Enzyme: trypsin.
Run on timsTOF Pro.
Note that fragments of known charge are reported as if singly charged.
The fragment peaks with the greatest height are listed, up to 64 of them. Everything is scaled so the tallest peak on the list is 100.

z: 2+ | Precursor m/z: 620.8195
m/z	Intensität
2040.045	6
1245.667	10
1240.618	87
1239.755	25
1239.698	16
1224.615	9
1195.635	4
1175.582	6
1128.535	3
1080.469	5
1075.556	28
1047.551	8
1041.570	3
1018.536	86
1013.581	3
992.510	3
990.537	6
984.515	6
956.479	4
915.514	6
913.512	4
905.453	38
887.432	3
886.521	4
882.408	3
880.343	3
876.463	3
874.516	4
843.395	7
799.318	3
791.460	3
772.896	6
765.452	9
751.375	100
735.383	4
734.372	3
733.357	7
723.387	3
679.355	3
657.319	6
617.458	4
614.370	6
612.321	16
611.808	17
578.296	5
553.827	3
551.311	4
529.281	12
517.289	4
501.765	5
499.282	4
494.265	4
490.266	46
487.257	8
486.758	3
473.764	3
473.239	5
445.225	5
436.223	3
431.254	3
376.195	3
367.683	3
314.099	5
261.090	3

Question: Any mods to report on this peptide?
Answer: Yes, the peptide is modified: hydroxyisobutyrylation on K4.

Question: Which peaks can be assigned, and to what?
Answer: {"490.266": "y5", "494.265": "b4", "751.375": "b6 +QE", "376.195": "b6++", "905.453": "b8 +PG", "1018.536": "b9 +L", "1075.556": "b10 +G", "733.357": "b6-H2O", "367.683": "b6-NH3++", "887.432": "b8-H2O", "529.281": "b10-H2O++", "990.537": "a9", "611.808": "p-H2O++"}

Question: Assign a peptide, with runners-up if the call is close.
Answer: AAHK(hib)QEPGLGF, 90%

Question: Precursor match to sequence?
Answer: From the calculated m/z, 620.8197, an error of -0.3 ppm follows.

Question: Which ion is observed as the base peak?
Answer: m/z 751.375 is b6: the first 6 residues (AAHKQE), charge 1+.